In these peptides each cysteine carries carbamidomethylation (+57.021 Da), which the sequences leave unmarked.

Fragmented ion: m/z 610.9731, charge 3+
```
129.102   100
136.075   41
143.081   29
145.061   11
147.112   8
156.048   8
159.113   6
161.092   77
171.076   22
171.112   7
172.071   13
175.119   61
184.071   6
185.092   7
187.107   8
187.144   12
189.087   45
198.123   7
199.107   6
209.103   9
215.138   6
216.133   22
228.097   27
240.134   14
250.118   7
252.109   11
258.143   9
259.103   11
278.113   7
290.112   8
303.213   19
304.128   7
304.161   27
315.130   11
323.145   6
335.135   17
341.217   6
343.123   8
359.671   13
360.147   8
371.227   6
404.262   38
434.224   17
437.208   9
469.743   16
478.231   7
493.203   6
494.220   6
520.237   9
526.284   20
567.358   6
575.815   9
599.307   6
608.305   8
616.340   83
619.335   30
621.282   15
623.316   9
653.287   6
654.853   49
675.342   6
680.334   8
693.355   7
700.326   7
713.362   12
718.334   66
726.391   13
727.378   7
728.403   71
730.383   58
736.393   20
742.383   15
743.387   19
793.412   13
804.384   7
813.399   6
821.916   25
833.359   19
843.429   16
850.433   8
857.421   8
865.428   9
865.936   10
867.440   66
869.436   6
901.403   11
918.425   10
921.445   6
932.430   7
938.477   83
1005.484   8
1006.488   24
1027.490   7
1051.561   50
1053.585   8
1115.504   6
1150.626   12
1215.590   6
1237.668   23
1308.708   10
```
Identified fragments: [(175.119, "y1 +R"), (303.213, "y2 +K"), (404.262, "y3 +T"), (616.340, "y5 +PD"), (730.383, "y6 +N"), (867.440, "y7 +H"), (434.224, "y7(2+)"), (938.477, "y8 +A"), (469.743, "y8(2+)"), (1051.561, "y9 +I"), (526.284, "y9(2+)"), (1150.626, "y10 +V"), (575.815, "y10(2+)"), (1237.668, "y11 +S"), (619.335, "y11(2+)"), (1308.708, "y12 +A"), (654.853, "y12(2+)"), (793.412, "y14(2+) +NY"), (821.916, "y15(2+) +G"), (865.428, "y16(2+) +S"), (189.087, "b2 +TS"), (360.147, "b4 +GN"), (713.362, "y6-NH3"), (921.445, "y8-NH3"), (727.378, "y13-H2O(2+)"), (813.399, "y15-NH3(2+)"), (171.076, "b2-H2O"), (228.097, "b3-H2O"), (343.123, "b4-NH3"), (161.092, "a2"), (145.061, "int. SG"), (159.113, "int. SV-CO"), (172.071, "int. GN"), (187.107, "int. SV"), (209.103, "int. AH"), (240.134, "int. ASV-H2O"), (250.118, "int. NY-CO"), (252.109, "int. HN"), (258.143, "int. ASV"), (259.103, "int. SGN"), (278.113, "int. NY"), (323.145, "int. AHN"), (335.135, "int. GNY"), (371.227, "int. ASVI"), (136.075, "imm Y"), (865.936, "y16(2+) M+1")]
Proposed sequence: TSGNYASVIAHNPDTKR
Est. probability: 99%
Alternatives: none
PTMs: none | Calculated mass: 1829.9020 Da | Precursor mass error: -2.5 ppm | Cleavages seen: 15 of 16 | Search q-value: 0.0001 | Taxon: Aedes aegypti

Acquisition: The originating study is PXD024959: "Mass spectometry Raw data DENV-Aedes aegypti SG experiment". The study's record names Aedes aegypti and Dengue virus. The study looks for Aedes aegypti salivary gland proteins that bind dengue virus particles. Sucrose-purified DENV2 virions were incubated with or without salivary gland extract, re-purified on a sucrose gradient and analysed by LC-MS/MS in three biological replicates. Candidate binders were then tested by RNAi in cells and mosquitoes. The peptides come from proteins digested with trypsin.